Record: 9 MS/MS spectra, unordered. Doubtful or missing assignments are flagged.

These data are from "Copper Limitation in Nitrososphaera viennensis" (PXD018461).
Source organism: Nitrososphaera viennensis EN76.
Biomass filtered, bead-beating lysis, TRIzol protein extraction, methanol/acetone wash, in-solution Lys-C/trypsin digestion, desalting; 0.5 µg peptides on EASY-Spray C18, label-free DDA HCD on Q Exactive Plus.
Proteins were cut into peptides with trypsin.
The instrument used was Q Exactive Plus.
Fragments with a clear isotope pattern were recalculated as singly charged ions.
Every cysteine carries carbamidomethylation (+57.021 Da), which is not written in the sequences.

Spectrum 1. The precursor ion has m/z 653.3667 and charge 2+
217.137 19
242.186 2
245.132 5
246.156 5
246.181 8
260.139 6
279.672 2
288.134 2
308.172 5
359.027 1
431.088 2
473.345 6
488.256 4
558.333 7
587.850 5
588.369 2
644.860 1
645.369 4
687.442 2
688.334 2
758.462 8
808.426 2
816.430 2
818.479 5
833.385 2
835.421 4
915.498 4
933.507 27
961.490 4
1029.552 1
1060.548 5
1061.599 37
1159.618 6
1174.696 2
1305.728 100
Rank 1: MLKDMVDKVVK
Est. probability: 99%
Peak annotations: 1305.728 [parent], 1061.599 [y9], 933.507 [y8], 217.137 [a2], 246.181 [y2], 1159.618 [b10], 473.345 [y4], 818.479 [y7], 245.132 [b2], 1060.548 [b9], 587.850 [y10++], 488.256 [b4], 915.498 [y8-H2O], 961.490 [b8], 242.186 [int(LK)], 687.442 [y6], 833.385 [b7], 588.369 [y5], 1174.696 [y10], 644.860 [parent-NH3++]

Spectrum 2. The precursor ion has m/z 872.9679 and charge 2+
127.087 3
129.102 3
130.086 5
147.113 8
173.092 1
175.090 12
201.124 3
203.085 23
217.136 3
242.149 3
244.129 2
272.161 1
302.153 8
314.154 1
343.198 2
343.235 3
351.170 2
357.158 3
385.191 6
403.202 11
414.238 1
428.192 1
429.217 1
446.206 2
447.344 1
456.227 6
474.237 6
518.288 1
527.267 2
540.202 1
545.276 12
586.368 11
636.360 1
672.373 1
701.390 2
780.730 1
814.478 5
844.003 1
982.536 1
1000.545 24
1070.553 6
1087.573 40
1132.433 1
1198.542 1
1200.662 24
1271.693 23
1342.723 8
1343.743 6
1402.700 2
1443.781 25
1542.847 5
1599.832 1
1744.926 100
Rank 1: AMVTAALSGEIDRSPVK
Est. probability: 99%
Peak annotations: 1744.926 [parent], 1087.573 [y10], 1443.781 [y14], 1000.545 [y9], 1200.662 [y11], 1271.693 [y12], 203.085 [b2], 175.090 [a2], 545.276 [b6], 586.368 [y5], 403.202 [b4], 147.113 [y1], 1342.723 [y13], 302.153 [b3], 474.237 [b5], 1070.553 [y10-NH3], 385.191 [b4-H2O], 456.227 [b5-H2O], 130.086 [y1-NH3], 1542.847 [y15], 814.478 [y7], 129.102 [y1-H2O], 201.124 [int(VT)], 343.235 [y3], 1402.700 [b14], 343.198 [int(VTAA)], 527.267 [b6-H2O], 701.390 [y6], 244.129 [int(TAA)], 982.536 [y9-H2O], 173.092 [int(TA)], 272.161 [int(VTA)]

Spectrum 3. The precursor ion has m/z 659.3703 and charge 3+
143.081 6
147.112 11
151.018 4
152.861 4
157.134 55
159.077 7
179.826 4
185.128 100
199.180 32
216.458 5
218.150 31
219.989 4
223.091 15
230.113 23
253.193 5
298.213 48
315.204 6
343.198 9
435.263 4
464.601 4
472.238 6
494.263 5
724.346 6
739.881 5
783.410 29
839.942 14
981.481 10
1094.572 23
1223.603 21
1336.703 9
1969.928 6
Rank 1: IALISAALEIEKTEFEAK
Est. probability: 99%
Peak annotations: 185.128 [b2], 157.134 [a2], 298.213 [b3], 218.150 [y2], 783.410 [y14++], 1094.572 [y9], 230.113 [int(SAA)], 1223.603 [y10], 839.942 [y15++], 147.112 [y1], 981.481 [y8], 1336.703 [y11], 343.198 [int(ISAA)], 159.077 [int(SA)], 724.346 [y6], 143.081 [int(AA)], 739.881 [y13++], 494.263 [y4]

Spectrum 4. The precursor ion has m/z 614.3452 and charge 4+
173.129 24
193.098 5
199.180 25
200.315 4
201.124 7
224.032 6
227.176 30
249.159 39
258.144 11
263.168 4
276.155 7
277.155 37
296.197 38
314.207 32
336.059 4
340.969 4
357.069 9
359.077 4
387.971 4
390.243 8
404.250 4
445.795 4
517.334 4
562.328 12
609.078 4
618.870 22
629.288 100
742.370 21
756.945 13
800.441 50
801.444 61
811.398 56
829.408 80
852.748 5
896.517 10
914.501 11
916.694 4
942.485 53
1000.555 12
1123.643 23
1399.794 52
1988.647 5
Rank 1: VREEDISILYIVQHELLKEK
Est. probability: 99%
Peak annotations: 629.288 [b5], 829.408 [b7], 811.398 [b7-H2O], 942.485 [b8], 1399.794 [y11], 249.159 [int(LY-CO)], 296.197 [int(ISI-H2O)], 277.155 [int(LY)], 314.207 [int(ISI)], 227.176 [int(IL)], 199.180 [int(IL-CO)], 173.129 [int(IS-CO)], 1123.643 [y9], 618.870 [y10++], 742.370 [b6], 756.945 [y12++], 562.328 [y9++], 258.144 [y2-H2O], 896.517 [y7], 201.124 [int(IS)], 276.155 [y2], 517.334 [y4], 404.250 [y3]

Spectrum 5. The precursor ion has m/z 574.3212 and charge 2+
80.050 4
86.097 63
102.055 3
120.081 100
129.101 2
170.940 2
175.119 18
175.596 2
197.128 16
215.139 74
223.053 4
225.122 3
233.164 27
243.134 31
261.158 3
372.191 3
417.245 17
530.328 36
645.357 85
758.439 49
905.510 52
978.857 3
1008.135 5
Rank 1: ELFIDLLER
Est. probability: 99%
Peak annotations: 120.081 [F immonium], 645.357 [y5], 215.139 [a2], 86.097 [L/I immonium], 905.510 [y7], 758.439 [y6], 530.328 [y4], 243.134 [b2], 233.164 [int(LF-CO)], 175.119 [y1], 417.245 [y3], 225.122 [b2-H2O], 372.191 [b3-H2O], 261.158 [int(LF)], 102.055 [a1]

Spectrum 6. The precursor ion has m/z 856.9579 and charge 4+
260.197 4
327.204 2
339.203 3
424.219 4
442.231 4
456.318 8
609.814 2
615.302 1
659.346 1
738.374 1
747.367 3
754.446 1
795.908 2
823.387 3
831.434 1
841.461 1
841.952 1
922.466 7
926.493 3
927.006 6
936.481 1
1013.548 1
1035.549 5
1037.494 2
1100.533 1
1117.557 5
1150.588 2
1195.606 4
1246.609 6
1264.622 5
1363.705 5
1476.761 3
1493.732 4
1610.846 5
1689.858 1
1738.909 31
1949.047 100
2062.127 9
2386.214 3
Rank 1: QVVDPSKDFTFVLPIGASAPRADATSPSNPVLK
Est. probability: 90%
Peak annotations: 1949.047 [y20], 1738.909 [y18], 2062.127 [y21], 456.318 [y4], 1246.609 [b11-H2O], 1264.622 [b11], 1117.557 [b10], 1035.549 [b20++], 1363.705 [b12], 1610.846 [y16], 260.197 [y2], 424.219 [b4-H2O], 442.231 [b4], 926.493 [y19++], 1476.761 [b13], 339.203 [int(PIGA)], 327.204 [b3], 1100.533 [b10-NH3], 1013.548 [y10], 754.446 [y7], 841.461 [y17++]

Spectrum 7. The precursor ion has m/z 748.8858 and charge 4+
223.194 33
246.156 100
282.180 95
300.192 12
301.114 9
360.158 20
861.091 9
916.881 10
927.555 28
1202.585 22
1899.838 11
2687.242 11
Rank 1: VTVLPFDAHLMIENPLAHIDEYIDAR
Est. probability: 60%
Peak annotations: 246.156 [y2], 282.180 [b3-H2O], 1202.585 [y10], 360.158 [int(PFD)], 300.192 [b3]

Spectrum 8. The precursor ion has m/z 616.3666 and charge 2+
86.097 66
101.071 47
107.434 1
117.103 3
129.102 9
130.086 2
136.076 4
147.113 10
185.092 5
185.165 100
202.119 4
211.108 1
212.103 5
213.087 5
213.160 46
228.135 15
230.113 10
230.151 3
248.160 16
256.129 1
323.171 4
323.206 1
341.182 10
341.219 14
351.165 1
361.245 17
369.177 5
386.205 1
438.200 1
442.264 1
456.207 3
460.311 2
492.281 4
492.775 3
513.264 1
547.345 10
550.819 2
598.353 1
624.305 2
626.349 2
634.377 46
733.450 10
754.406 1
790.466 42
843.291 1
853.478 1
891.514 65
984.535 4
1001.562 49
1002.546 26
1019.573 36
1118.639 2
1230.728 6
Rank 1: IVQTGVSSVLTK
Est. probability: 99%
Peak annotations: 185.165 [a2], 86.097 [L/I immonium], 891.514 [y9], 1001.562 [y10-H2O], 101.071 [Q immonium], 213.160 [b2], 634.377 [y6], 790.466 [y8], 1019.573 [y10], 1002.546 [y10-NH3], 361.245 [y3], 248.160 [y2], 228.135 [int(VQ)], 341.219 [b3], 230.113 [int(QT)], 733.450 [y7], 547.345 [y5], 147.113 [y1], 129.102 [y1-H2O], 212.103 [int(QT-H2O)], 202.119 [int(QT-CO)], 230.151 [y2-H2O], 460.311 [y4], 1118.639 [y11], 130.086 [y1-NH3], 550.819 [y11-H2O++], 386.205 [int(VQTG)], 598.353 [b6], 323.206 [b3-H2O], 442.264 [b4], 853.478 [b9-H2O], 754.406 [b8-H2O]

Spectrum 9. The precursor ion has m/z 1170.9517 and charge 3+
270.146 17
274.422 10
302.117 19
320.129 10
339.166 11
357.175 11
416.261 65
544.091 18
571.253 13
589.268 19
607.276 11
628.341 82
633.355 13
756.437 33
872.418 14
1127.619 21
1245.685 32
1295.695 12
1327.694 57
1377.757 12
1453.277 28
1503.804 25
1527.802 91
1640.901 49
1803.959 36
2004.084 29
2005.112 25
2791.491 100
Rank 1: VSTSMTINSTASTLLSLYITVAESQGVKPDQLR
Est. probability: 90%
Peak annotations: 2791.491 [y26], 1527.802 [y14], 628.341 [y5], 416.261 [y3], 1327.694 [y12], 1640.901 [y15], 1803.959 [y16], 756.437 [y6], 2004.084 [y18], 1127.619 [y10], 589.268 [b6-H2O], 302.117 [int(TSM-H2O)], 270.146 [b3-H2O], 1295.695 [y24++], 607.276 [b6], 357.175 [b4-H2O], 320.129 [int(TSM)]